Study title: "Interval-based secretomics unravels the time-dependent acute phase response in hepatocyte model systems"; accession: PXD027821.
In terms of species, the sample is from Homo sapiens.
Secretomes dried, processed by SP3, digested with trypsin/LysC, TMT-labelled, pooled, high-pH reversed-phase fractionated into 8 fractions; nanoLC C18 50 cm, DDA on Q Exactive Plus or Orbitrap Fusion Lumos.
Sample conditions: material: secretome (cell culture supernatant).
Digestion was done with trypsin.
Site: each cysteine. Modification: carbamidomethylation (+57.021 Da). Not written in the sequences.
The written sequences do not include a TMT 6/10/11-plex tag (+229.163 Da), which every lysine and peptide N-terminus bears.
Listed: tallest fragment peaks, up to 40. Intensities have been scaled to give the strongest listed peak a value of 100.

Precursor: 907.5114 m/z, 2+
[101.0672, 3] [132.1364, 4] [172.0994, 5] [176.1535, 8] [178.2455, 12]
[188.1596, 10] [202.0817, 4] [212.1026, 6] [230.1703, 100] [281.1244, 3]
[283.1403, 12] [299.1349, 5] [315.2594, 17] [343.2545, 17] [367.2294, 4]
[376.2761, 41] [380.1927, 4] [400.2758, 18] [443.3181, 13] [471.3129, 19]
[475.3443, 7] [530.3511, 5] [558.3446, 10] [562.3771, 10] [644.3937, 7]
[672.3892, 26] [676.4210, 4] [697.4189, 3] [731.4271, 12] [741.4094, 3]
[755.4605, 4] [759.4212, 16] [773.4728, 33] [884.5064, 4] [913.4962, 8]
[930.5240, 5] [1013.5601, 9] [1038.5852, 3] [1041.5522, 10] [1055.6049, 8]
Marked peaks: 202.0817 internal-SN, 212.1026 internal-PN, 230.1703 intact tag, 281.1244 internal-NSP-H2O, 283.1403 internal-PGQ, 299.1349 internal-NSP, 315.2594 a1, 343.2545 b1, 376.2761 y1, 380.1927 internal-PGQP, 400.2758 b2, 443.3181 a3, 471.3129 b3, 475.3443 y2, 530.3511 a4, 558.3446 b4, 562.3771 y3, 644.3937 a5, 672.3892 b5, 676.4210 y4, 731.4271 a6, 741.4094 b6-H2O, 755.4605 y5-H2O, 759.4212 b6, 773.4728 y5, 884.5064 y6-NH3, 913.4962 b8, 1013.5601 a9, 1038.5852 y8-NH3, 1041.5522 b9, 1055.6049 y8
Likeliest peptide: LGASNSPGQPNSVK
Confidence: confident
Chemical formula: C72[13C]8H134N20[15N]2O25; Mass error: -0.9 ppm; Share of listed intensity explained: 89%; Backbone bonds with an ion: 12 of 13; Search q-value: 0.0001; Taxon: Homo sapiens; Order taken from the database: P7-G8